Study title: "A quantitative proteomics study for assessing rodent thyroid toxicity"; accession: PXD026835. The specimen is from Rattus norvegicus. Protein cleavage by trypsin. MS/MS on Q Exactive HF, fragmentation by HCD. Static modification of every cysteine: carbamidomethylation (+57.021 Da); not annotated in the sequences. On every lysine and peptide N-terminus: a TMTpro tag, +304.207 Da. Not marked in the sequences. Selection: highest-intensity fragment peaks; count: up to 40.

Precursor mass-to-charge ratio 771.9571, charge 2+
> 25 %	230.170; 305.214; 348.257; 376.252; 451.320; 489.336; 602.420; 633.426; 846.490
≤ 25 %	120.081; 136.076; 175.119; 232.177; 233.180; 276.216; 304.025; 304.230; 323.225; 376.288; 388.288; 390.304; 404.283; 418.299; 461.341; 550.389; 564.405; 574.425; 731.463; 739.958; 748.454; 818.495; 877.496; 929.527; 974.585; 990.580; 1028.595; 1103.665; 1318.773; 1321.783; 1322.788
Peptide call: AILEDM[Oxidation]VK (prob. 99%)
Chemical formula: C56[13C]14H121N11[15N]4O20S
Calculated monoisotopic mass: 1541.8984 Da
Mass error: +0.8 ppm
Share of listed intensity explained: 72%
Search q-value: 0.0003
Protein match: Long-chain-fatty-acid--CoA ligase 1 (Acsl1, P18163)
Location: 634-641
Species: Rattus norvegicus
Precursor neutral mass: 1541.900 Da
Stretches of unproven order: none
Peaks accounted for: {"305.21": "whole tag", "348.26": "a1", "376.25": "b1", "451.32": "y1", "461.34": "a2", "489.34": "b2", "550.39": "y2", "574.43": "a3", "602.42": "b3", "633.43": "y3-64", "731.46": "b4", "739.96": "prec-64(2+)", "748.45": "y4-64", "818.50": "a5", "846.49": "b5", "877.50": "y5-64", "929.53": "b6-64", "990.58": "y6-64", "1028.60": "b7-64", "1103.67": "y7-64"}